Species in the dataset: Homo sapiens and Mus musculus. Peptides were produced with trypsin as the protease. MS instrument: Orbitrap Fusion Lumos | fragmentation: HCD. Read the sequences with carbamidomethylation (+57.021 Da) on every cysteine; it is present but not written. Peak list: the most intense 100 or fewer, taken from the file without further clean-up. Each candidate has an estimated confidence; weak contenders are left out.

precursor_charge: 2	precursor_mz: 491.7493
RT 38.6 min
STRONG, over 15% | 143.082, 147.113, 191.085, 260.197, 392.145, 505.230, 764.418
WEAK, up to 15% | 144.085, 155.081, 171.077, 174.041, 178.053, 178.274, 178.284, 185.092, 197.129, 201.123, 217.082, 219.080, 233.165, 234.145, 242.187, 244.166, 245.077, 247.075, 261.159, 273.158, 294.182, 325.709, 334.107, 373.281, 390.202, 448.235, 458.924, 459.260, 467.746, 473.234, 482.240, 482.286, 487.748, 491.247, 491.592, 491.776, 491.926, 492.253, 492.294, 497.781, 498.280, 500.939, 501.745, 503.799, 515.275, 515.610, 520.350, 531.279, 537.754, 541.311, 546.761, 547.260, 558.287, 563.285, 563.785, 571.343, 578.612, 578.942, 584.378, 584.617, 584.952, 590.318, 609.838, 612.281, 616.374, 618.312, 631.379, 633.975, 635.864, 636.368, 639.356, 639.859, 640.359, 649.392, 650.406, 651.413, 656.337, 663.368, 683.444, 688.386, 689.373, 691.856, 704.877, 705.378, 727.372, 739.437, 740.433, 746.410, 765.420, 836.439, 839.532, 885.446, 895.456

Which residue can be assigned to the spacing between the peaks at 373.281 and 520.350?
The spacing of 147.069 matches phenylalanine (F), whose residue mass is 147.068.

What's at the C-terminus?
Lysine (K).

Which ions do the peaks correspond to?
[(147.113, "y1+ +K"), (260.197, "y2+ +L"), (373.281, "y3+ +L"), (520.350, "y4+ +F"), (649.392, "y5+ +E"), (764.418, "y6+ +D"), (895.456, "y7+ +M"), (448.235, "y7++"), (219.080, "b2+ +SM"), (334.107, "b3+ +D"), (242.187, "y2-H2O+"), (631.379, "y5-H2O+"), (746.410, "y6-H2O+"), (191.085, "a2+"), (217.082, "int(DE-CO)"), (233.165, "int(FL-CO)"), (245.077, "int(DE)"), (247.075, "int(MD)"), (261.159, "int(FL)"), (390.202, "int(EFL)"), (392.145, "int(DEF)"), (505.230, "int(DEFL)"), (765.420, "y6+ isotope")]

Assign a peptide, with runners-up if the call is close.
  SMDEFLLK (prob. 0.99)

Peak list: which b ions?
b2 and b3.

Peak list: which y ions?
y1, y2, y3, y4, y5, y6 and y7.

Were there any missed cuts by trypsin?
No missed cleavages.

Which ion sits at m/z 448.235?
The peak at m/z 448.235 belongs to y7++, i.e. the last 7 residues (MDEFLLK), charge 2+.